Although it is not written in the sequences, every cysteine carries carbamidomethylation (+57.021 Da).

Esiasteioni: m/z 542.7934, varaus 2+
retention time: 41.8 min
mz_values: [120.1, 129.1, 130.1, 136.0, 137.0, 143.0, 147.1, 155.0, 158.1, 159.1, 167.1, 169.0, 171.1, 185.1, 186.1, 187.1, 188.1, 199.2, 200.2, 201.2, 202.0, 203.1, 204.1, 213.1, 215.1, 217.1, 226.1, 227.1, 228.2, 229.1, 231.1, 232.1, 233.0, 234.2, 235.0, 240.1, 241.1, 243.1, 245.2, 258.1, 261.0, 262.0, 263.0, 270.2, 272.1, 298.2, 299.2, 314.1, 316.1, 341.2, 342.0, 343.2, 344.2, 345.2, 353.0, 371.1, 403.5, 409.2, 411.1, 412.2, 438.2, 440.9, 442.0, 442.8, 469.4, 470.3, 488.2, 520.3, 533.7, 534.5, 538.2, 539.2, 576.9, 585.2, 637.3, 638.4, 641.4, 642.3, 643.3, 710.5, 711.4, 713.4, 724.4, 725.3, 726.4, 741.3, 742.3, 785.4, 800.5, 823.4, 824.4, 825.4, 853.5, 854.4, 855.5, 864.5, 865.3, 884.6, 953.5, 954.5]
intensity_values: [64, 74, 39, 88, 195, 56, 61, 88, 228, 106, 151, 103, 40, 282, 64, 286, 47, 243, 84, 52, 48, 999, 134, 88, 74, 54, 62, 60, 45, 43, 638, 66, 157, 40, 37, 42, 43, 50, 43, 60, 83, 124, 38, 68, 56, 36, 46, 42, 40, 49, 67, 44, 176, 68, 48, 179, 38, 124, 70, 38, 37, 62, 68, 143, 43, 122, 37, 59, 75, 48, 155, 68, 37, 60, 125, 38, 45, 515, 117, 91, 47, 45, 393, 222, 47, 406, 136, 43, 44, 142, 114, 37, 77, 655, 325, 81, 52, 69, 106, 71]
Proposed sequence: MVLVGDVTDK[Label:13C(6)15N(2)]
Estimated probability: 99%
Theoretical neutral mass: 1083.5725 Da
Error: -0.3 ppm
Bonds covered: 9 of 9
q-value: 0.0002
Protein match: Ribose-phosphate pyrophosphokinase 3 (PRS3, P38689)
Measured neutral mass: 1083.572 Da
Residues whose order the peaks leave open: none
Fragment annotation: a_2 at 203.1, y_8 at 854.4, b_2 at 231.1, y_6 at 642.3, y_7 at 741.3, y_7-NH3 at 724.4, y_8 13C at 855.5, y_7-NH3 13C at 725.3, y_1-H2O at 137.0, y_3 at 371.1, b_3 at 344.2, y_7 13C at 742.3, y_4 at 470.3, y_6 13C at 643.3, y_9 at 953.5, y_1 at 155.0, b_2-H2O at 213.1, y_9 13C at 954.5, y_2 at 270.2, y_5 at 585.2, a_3 at 316.1

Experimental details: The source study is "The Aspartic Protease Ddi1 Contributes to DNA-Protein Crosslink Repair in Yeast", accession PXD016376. Biological source: Saccharomyces cerevisiae. Sample details: material: chromatin fraction. enzyme=trypsin. Fragmentation by HCD; spectra measured on Orbitrap Fusion. Fragment tolerance: 0.5 m/z.